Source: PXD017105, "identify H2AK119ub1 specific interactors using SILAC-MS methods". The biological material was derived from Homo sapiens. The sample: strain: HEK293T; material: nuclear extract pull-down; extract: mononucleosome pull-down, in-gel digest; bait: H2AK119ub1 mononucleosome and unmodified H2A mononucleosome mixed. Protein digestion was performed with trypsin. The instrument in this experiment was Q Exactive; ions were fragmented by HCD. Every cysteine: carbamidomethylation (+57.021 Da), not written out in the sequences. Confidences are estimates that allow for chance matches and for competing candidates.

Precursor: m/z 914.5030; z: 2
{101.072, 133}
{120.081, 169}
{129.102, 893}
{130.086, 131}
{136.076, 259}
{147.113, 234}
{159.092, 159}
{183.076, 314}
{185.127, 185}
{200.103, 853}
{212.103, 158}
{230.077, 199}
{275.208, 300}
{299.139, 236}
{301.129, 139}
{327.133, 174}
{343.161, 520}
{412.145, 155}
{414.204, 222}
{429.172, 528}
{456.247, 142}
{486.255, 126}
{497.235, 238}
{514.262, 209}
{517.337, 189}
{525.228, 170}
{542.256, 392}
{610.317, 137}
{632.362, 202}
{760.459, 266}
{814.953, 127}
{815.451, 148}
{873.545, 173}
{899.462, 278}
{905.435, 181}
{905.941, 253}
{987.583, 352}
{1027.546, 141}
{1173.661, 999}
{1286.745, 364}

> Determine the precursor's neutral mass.
The calculation (m/z − 1.00728) × 2 returns 1826.991 Da.

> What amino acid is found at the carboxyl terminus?
K = lysine.

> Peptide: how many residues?
15 residues long.

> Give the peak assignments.
1173.661  y9
129.102  y1-H2O
200.103  b2
429.172  b4
343.161  internal-NDL
542.256  b5
1286.745  y10
987.583  y8
183.076  b2-NH3
275.208  y2
760.459  y6
147.113  y1
514.262  a5
632.362  y5
230.077  internal-ND
517.337  y4
873.545  y7
525.228  b5-NH3
159.092  imm(W)
412.145  b4-NH3
815.451  y13²⁺ 13C
456.247  internal-NDLI
301.129  internal-WN
101.072  imm(Q)
130.086  y1-NH3
814.953  y13²⁺
486.255  internal-IKDE

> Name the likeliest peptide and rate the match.
AQNDLIWNIKDELKK (confidence 99%)

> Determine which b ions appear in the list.
b2, b4 and b5.

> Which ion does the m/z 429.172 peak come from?
m/z 429.172: b4, the first 4 residues (AQND), charge 1+.